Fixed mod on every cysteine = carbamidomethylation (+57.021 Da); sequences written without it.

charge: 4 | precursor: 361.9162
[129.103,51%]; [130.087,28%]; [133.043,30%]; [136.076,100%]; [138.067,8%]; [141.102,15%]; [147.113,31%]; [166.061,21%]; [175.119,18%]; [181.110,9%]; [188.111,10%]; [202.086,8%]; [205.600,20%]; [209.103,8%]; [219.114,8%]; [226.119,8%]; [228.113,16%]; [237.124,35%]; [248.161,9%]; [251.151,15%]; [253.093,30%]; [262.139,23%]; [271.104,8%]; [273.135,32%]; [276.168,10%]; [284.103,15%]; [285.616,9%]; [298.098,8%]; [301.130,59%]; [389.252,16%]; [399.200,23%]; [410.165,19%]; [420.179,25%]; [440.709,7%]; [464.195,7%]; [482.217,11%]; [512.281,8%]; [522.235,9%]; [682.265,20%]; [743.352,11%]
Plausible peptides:
* TYHYHCALHDK	0.99
Modified residues: only the fixed ones; Elemental formula: C64H89N19O18S; Calculated mass: 1443.6354 Da; Precursor error: +0.2 ppm; Explained intensity: 46%; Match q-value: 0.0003; From protein: PHD finger protein 6 (PHF6, Q8IWS0); Protein positions: 102-112; Observed mass: 1443.636 Da; Stretches of unproven order: T1-Y4, C6-A7
Peak assignments: y1-H2O (129.103), y1-NH3 (130.087), C(cam) immonium (133.043), Y immonium (136.076), y1 (147.113), a2 (237.124), y2 (262.139), y3 (399.200), y7²⁺ (440.709), int(YHY) (464.195), p³⁺ (482.217), y4 (512.281), y6 (743.352)

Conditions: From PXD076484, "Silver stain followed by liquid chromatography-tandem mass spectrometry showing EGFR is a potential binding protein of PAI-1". The sample originates from Homo sapiens. Protease for the digest: trypsin. Recorded with HCD fragmentation (instrument: Q Exactive Plus).